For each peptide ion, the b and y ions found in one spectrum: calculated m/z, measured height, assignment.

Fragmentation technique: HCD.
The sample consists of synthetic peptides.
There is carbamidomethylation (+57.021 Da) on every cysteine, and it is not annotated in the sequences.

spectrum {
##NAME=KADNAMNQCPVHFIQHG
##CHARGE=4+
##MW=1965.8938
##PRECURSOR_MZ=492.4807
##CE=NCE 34
m/e	int	annotation
1094.520	5	y(9)
934.489	28	y(8)
837.437	5	y(7)
745.330	5	b(7)
738.368	25	y(6)
668.814	13	y(11)++
631.295	21	b(16)+++
631.287	21	b(6)
611.793	4	y(10)++
601.309	27	y(5)
547.764	22	y(9)++
500.246	100	b(5)
467.748	41	y(8)++
454.241	18	y(4)
429.209	27	b(4)
419.222	6	y(7)++
373.169	4	b(7)++
369.688	24	y(6)++
341.157	9	y(3)
315.166	9	b(3)
312.168	3	y(8)+++
301.158	2	y(5)++
213.098	62	y(2)
200.139	4	b(2)
}

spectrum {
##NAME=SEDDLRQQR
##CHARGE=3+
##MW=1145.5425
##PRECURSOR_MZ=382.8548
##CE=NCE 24
m/e	int	annotation
530.263	36	y(8)++
465.741	100	y(7)++
447.136	1	b(4)
431.236	2	y(3)
408.228	14	y(6)++
350.714	50	y(5)++
303.178	3	y(2)
294.172	1	y(4)++
217.082	11	b(2)
175.119	5	y(1)
}

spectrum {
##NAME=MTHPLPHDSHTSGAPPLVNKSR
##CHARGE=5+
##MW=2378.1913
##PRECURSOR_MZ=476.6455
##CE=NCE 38
m/e	int	annotation
1226.685	1	y(12)
1125.637	2	y(11)
929.430	1	b(8)
910.547	16	y(8)
813.494	49	y(7)
735.333	23	b(14)++
716.441	25	y(6)
699.815	16	b(13)++
627.788	2	b(11)++
603.357	69	y(5)
580.291	10	b(5)
577.264	6	b(10)++
555.260	2	b(16)+++
504.289	100	y(4)
490.558	18	b(14)+++
467.207	26	b(4)
466.879	29	b(13)+++
465.219	3	b(8)++
455.777	66	y(8)++
447.872	2	b(12)+++
418.861	3	b(11)+++
407.705	1	b(7)++
407.251	32	y(7)++
390.246	26	y(3)
385.178	2	b(10)+++
370.154	30	b(3)
358.724	3	y(6)++
302.182	5	y(5)++
262.151	23	y(2)
252.648	6	y(4)++
233.095	8	b(2)
195.627	2	y(3)++
175.119	25	y(1)
}

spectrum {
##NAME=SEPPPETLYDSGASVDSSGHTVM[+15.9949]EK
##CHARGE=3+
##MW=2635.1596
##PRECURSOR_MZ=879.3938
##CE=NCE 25
m/e	int	annotation
1210.550	78	y(23)++
1162.023	100	y(22)++
1113.497	70	y(21)++
1106.478	14	y(10)
1000.449	14	y(19)++
991.451	7	y(9)
949.925	7	y(18)++
893.383	13	y(17)++
817.387	7	y(7)
811.852	6	y(16)++
754.338	8	y(15)++
603.277	6	y(11)++
496.229	8	y(9)++
314.135	8	b(3)
217.082	29	b(2)
}

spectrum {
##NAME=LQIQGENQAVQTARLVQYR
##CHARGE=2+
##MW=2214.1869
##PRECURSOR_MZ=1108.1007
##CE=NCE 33
m/e	int	annotation
1749.961	11	b(16)
1732.909	7	y(15)
1537.808	10	b(14)
1081.564	7	b(10)
1051.559	8	y(18)++
987.529	32	y(17)++
982.495	9	b(9)
930.987	16	y(16)++
911.458	11	b(8)
905.532	5	y(7)
866.958	17	y(15)++
838.447	5	y(14)++
773.926	82	y(13)++
716.905	13	y(12)++
678.393	18	y(5)
565.309	15	y(4)
466.241	22	y(3)
355.234	16	b(3)
338.182	11	y(2)
242.150	100	b(2)
175.119	53	y(1)
}